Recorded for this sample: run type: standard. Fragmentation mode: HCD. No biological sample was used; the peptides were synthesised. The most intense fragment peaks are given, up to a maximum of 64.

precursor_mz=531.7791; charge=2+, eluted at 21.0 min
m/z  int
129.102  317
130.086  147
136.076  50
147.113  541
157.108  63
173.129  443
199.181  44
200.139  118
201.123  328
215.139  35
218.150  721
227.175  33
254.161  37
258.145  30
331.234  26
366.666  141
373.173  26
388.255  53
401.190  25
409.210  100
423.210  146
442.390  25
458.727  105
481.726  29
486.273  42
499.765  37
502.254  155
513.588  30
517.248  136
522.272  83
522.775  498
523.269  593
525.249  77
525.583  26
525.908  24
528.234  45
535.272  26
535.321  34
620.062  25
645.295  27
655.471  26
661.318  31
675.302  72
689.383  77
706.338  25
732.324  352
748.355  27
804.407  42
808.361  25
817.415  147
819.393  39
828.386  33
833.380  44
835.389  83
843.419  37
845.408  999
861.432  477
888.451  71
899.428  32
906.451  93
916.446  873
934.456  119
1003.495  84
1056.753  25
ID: RPNC[+57.0215]FGIAK
Confidence: confident
Mass error: -0.4 ppm | Explained intensity: 70% | Backbone bonds with an ion: 7 of 8 | Measured neutral mass: 1061.544 Da | Stretches of unproven order: N3-C4
Identified fragments:
mz,ion
129.102,y1-H2O
130.086,y1-NH3
147.113,y1
200.139,y2-H2O
201.123,y2-NH3
218.150,y2
254.161,b2
331.234,y3
366.666,b6^2
388.255,y4
423.210,b7^2
458.727,b8^2
522.775,precursor-H2O^2
523.269,precursor-NH3^2
528.234,b4
535.321,y5
675.302,b5
732.324,b6
817.415,a7
828.386,b7-NH3
845.408,b7
888.451,a8
899.428,b8-NH3
906.451,y8
916.446,b8